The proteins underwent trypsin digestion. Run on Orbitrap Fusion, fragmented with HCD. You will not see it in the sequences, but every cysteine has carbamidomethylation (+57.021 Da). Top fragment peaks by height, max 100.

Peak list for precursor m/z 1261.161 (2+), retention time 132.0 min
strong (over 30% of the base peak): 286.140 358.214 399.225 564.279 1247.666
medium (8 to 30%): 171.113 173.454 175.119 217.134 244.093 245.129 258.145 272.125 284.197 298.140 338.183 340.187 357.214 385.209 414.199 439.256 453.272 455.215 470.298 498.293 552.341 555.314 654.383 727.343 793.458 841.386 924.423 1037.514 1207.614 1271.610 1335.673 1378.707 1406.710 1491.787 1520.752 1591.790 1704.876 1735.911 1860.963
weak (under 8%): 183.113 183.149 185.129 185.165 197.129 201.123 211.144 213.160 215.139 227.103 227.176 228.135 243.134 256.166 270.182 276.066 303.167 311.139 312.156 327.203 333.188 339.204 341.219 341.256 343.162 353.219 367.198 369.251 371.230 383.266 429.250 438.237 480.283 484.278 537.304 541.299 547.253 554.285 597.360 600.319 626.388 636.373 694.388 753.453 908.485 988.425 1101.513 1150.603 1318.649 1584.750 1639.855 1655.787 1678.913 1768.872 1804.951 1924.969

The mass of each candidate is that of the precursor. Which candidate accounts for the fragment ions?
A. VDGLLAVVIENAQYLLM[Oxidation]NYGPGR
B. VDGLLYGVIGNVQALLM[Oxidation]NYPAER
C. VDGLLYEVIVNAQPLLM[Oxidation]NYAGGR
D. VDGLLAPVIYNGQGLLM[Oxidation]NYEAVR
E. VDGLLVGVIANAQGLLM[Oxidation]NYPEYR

E
Count the b and y ions that match: 4 for A, 7 for B, 5 for C, 4 for D and 18 for E.

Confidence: 0.99
Annotation:
internal-DGL: 286.140
y4+: 564.279
internal-DGLL: 399.225
b5+: 498.293
y14-CH4SO+: 1591.790
y2+: 338.183
b4+: 385.209
b3+: 272.125
y10-CH4SO+: 1207.614
a5+: 470.298
a4+: 357.214
y15-CH4SO+: 1704.876
y13-CH4SO+: 1520.752
b7+: 654.383
y1+: 175.119
y17-CH4SO+: 1860.963
y8-CH4SO+: 1037.514
y5+: 727.343
y6+: 841.386
internal-GLL: 284.197
y11-CH4SO+: 1335.673
y12-CH4SO+: 1406.710
y10+: 1271.610
y7-CH4SO+: 924.423
y8+: 1101.513
internal-LVG: 270.182
a7+: 626.388
b4-H2O+: 367.198
y14+: 1655.787
y4-NH3+: 547.253
internal-VGV: 256.166
internal-GLLV: 383.266
internal-GVIA: 341.219
internal-LVGV: 369.251
y13+: 1584.750
b6+: 597.360
b5-H2O+: 480.283
b7-H2O+: 636.373
b8+: 753.453
y7+: 988.425
y17+: 1924.969
y15+: 1768.872